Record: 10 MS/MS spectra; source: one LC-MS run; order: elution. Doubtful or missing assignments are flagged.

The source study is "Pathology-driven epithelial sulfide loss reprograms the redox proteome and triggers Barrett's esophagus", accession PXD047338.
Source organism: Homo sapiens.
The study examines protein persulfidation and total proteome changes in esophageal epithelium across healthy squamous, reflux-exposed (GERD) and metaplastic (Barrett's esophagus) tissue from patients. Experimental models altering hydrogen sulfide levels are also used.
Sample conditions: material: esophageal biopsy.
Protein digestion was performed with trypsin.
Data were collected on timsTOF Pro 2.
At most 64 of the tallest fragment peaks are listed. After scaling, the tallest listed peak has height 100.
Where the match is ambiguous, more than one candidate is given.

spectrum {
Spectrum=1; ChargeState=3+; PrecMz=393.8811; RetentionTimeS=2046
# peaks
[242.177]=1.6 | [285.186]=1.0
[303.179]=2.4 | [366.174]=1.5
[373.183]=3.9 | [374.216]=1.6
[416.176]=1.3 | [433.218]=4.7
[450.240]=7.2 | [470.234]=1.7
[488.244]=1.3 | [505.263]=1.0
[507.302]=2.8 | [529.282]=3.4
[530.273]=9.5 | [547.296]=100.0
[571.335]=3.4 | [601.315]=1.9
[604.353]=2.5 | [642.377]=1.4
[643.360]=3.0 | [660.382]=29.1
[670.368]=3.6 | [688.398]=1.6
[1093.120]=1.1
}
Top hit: unassigned

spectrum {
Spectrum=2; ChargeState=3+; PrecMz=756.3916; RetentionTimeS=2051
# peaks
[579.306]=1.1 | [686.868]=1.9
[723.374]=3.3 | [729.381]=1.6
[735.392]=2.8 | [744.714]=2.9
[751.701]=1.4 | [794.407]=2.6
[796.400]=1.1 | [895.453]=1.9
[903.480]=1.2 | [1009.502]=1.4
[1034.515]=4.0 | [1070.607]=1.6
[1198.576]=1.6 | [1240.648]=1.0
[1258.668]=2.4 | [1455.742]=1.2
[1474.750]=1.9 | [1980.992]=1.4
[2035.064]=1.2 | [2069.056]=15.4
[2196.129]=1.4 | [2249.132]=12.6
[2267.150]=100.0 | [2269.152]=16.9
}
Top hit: unassigned

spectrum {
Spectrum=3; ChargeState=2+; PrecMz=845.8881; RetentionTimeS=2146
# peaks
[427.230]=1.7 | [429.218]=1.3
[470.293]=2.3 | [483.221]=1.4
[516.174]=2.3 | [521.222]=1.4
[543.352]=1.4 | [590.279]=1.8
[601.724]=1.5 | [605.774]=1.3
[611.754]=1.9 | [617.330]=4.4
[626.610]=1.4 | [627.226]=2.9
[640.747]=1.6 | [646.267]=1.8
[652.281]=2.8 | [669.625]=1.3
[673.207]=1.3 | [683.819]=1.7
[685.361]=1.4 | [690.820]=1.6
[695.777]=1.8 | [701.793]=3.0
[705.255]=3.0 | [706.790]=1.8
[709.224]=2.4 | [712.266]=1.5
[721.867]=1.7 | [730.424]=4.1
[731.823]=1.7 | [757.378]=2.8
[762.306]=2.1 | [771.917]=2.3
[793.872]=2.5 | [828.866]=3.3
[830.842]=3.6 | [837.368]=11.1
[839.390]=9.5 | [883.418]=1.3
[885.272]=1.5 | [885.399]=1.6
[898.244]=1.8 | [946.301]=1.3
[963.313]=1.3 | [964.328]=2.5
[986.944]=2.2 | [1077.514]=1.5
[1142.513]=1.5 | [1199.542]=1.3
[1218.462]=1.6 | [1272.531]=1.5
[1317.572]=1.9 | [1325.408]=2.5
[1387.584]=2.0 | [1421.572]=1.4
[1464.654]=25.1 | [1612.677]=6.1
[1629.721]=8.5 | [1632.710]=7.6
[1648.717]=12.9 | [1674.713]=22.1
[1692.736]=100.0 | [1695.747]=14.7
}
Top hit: unidentified

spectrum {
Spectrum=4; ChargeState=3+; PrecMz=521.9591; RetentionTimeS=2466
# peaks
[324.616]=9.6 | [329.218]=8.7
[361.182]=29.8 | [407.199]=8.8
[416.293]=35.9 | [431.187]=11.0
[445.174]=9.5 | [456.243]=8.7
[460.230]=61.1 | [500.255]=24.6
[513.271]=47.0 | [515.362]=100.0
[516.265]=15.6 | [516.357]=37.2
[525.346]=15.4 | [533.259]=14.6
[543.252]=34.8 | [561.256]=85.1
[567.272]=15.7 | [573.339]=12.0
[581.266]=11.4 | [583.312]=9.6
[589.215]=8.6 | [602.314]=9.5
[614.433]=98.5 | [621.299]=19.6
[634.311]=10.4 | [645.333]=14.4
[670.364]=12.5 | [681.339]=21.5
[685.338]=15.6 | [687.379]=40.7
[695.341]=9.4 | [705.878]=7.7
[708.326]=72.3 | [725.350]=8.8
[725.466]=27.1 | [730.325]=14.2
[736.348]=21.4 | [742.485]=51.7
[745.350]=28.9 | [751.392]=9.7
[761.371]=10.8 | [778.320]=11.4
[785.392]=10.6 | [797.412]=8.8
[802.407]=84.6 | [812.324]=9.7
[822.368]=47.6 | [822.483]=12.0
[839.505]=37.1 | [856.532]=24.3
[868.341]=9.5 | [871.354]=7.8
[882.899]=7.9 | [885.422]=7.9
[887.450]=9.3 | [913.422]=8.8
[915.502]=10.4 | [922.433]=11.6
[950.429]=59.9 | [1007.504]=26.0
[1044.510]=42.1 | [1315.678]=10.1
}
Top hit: not identified

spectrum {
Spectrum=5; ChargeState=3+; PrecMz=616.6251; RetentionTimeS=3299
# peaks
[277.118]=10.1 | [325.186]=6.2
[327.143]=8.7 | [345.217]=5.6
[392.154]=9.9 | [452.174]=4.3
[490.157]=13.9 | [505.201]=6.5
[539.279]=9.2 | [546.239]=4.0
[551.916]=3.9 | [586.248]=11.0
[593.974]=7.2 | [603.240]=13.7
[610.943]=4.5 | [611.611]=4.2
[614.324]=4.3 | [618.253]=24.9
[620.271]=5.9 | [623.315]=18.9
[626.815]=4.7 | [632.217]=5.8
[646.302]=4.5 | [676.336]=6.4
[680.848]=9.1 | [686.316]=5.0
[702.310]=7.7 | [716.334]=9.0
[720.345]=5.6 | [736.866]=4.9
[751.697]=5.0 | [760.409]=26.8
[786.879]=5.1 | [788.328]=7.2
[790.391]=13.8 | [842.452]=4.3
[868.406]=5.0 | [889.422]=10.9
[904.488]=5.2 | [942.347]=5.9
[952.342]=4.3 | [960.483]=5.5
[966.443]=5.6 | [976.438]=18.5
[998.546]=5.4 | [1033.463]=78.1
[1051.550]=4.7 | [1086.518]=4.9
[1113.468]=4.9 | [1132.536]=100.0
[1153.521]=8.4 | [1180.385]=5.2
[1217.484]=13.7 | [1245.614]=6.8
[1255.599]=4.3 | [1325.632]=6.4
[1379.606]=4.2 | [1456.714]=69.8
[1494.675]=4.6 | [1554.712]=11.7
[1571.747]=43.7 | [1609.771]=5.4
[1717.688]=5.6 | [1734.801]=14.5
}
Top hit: unidentified

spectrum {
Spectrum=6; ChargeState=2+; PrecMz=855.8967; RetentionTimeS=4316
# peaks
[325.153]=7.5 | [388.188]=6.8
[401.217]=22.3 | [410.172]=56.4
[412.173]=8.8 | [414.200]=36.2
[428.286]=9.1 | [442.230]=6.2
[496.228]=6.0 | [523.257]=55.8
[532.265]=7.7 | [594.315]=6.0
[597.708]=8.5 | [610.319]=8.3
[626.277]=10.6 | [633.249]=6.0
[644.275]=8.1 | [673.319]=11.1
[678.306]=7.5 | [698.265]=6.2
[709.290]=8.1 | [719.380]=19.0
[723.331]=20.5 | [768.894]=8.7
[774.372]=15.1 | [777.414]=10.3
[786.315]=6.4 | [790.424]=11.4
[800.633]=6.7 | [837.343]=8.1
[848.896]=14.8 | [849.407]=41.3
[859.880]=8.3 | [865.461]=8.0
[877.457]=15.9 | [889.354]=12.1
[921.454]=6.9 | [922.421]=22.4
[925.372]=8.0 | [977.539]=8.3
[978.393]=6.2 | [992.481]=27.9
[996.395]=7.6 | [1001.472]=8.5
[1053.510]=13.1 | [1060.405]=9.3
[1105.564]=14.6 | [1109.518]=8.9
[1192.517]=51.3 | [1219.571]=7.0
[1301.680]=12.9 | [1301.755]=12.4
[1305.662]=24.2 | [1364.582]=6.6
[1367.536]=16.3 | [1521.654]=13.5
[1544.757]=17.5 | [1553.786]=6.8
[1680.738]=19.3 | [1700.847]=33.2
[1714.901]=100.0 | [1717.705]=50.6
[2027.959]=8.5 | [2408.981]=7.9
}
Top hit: no peptide assigned

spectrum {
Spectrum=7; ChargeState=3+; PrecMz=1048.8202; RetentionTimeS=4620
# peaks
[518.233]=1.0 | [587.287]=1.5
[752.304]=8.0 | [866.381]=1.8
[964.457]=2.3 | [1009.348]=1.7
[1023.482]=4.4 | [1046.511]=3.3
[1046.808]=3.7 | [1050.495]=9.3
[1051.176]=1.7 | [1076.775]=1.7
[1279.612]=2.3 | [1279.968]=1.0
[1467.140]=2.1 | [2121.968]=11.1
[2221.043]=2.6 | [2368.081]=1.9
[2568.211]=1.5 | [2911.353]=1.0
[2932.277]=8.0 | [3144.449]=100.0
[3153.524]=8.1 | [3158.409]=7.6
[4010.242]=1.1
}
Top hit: IVTM[Oxidation]DSNFVPVNDKYSM[Oxidation]VELQDPNSNR (prob. 0.60) or anything else (prob. 0.40)
Identified fragments: 587.29 (y5), 2121.97 (y18), 2221.04 (y19 +V), 2368.08 (y20 +F), 2932.28 (y25), 1023.48 (b9), 1279.61 (b22++), 3144.45 (prec)

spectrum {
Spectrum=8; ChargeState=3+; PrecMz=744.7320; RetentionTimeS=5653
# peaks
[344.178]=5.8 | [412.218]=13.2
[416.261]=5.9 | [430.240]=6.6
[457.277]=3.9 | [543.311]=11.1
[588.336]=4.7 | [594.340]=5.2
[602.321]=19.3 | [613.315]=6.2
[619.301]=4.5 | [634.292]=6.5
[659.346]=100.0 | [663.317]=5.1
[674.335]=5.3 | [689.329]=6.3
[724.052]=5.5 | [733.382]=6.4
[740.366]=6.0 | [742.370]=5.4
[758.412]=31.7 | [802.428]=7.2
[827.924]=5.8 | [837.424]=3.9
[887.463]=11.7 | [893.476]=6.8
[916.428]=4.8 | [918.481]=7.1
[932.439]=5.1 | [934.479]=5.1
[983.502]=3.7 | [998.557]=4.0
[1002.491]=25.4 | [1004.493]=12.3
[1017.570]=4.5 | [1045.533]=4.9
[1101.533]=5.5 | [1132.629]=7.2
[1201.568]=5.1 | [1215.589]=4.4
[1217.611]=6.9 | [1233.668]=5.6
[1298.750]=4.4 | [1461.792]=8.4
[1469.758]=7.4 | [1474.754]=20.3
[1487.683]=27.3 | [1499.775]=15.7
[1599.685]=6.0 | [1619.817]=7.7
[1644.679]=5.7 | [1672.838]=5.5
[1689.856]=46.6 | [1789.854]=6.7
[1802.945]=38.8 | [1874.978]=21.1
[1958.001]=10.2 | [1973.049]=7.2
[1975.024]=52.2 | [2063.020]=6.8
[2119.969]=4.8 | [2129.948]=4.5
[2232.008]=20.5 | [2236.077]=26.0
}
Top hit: unassigned

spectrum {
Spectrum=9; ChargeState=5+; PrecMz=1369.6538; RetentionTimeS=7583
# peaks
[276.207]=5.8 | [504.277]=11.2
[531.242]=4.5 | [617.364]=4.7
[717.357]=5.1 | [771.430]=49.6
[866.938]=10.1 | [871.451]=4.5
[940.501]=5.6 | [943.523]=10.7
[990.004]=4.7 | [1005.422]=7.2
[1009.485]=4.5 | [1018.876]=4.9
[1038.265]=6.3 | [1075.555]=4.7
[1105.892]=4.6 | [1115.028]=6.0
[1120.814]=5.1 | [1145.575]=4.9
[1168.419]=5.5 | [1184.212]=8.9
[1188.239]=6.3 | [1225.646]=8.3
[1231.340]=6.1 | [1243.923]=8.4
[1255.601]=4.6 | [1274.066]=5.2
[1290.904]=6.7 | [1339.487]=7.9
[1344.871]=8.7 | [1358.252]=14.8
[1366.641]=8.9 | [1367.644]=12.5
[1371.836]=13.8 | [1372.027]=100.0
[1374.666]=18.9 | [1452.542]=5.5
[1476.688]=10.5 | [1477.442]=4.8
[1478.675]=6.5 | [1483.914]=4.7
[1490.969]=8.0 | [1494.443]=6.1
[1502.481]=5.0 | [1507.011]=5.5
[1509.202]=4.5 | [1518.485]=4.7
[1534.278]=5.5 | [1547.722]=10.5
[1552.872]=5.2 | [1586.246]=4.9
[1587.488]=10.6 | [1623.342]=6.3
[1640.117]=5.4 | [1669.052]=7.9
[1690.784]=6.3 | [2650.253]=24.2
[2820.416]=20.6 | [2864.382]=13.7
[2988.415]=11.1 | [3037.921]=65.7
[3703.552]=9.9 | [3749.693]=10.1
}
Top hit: unassigned

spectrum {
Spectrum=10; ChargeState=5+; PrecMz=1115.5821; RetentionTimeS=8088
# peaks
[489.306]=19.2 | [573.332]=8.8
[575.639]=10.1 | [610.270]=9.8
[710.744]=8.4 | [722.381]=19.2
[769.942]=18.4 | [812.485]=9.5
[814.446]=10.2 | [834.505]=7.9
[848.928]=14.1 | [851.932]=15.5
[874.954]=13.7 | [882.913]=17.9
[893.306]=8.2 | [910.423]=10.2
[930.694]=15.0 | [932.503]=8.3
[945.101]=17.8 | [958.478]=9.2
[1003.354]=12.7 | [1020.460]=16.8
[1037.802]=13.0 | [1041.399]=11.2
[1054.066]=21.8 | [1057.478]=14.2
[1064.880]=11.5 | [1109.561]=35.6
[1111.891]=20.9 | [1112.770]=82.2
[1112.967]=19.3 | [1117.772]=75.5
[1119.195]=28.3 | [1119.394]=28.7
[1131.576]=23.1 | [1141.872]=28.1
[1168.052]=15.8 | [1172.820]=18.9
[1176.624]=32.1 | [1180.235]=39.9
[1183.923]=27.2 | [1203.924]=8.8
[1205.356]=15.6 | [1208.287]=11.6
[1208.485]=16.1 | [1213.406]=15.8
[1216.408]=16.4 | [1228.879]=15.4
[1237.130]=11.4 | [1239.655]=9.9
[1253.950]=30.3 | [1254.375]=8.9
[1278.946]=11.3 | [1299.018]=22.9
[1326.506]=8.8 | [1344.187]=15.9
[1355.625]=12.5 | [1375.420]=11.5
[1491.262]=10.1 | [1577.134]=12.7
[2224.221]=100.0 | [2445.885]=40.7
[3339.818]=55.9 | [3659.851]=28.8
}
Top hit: not identified